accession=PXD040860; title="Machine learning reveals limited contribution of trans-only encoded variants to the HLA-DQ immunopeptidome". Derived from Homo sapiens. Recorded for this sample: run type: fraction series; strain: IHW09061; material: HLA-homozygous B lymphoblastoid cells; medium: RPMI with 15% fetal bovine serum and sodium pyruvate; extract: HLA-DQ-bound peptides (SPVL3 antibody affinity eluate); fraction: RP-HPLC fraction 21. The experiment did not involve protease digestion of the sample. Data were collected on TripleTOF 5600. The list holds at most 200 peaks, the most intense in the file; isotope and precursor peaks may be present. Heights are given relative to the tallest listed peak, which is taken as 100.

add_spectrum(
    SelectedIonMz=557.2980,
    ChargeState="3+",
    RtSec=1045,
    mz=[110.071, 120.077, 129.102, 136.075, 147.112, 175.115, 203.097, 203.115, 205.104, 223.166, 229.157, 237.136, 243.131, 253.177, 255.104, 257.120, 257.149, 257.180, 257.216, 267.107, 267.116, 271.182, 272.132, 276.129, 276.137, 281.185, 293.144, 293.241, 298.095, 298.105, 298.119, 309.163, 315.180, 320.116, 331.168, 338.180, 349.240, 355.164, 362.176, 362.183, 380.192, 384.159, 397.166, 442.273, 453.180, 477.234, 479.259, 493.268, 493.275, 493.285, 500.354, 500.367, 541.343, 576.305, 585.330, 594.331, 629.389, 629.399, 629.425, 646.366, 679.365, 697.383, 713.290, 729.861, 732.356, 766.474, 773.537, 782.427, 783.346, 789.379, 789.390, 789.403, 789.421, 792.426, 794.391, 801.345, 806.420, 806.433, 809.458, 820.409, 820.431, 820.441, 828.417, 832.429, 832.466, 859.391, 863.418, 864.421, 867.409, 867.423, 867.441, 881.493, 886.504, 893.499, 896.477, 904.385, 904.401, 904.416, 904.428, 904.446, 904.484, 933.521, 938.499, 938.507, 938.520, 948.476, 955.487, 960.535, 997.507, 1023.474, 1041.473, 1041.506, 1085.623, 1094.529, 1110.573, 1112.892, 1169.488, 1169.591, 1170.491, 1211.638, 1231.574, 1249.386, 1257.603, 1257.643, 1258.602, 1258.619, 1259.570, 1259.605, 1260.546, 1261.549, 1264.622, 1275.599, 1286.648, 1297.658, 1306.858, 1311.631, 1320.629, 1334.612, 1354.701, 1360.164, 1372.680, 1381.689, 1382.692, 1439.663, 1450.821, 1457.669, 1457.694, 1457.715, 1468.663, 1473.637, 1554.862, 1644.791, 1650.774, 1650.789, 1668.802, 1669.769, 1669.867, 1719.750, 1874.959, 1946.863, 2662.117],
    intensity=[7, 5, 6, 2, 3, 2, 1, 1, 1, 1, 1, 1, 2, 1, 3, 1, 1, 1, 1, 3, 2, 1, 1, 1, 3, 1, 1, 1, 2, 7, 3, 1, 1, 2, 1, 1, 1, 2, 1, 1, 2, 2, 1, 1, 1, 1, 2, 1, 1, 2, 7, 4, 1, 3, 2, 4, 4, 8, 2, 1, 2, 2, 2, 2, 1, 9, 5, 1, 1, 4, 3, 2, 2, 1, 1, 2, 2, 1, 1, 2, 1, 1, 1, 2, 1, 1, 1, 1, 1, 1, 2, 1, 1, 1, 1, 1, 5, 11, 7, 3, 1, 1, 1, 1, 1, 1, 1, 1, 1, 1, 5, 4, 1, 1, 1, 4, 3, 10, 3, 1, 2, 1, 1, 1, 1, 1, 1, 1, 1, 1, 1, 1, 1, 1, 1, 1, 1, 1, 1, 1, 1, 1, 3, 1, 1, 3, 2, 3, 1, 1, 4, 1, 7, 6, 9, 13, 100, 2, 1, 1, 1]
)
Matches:
1) DRELAFGDHELVIR (0.99)
Theoretical neutral mass: 1668.8584 Da
Mass error: +8.3 ppm
Explained intensity: 41%
Bonds covered: 10 of 13
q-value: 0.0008
From protein: Sodium/hydrogen exchanger 6 (SLC9A6, Q92581)
Peaks accounted for: 110.071: immonium H, 175.115: y1, 255.104: b2-17, 271.182: y2-17, 272.132: b2, 293.144: b5^2, 384.159: b3-17, 500.354: y4, 629.399: y5, 732.356: b6, 766.474: y6, 789.390: b7, 881.493: y7, 904.416: b8, 938.507: y8, 1023.474: b9-18, 1041.473: b9, 1170.491: b10, 1381.689: y12-17, 1382.692: b12, 1554.862: y13, 1669.867: prec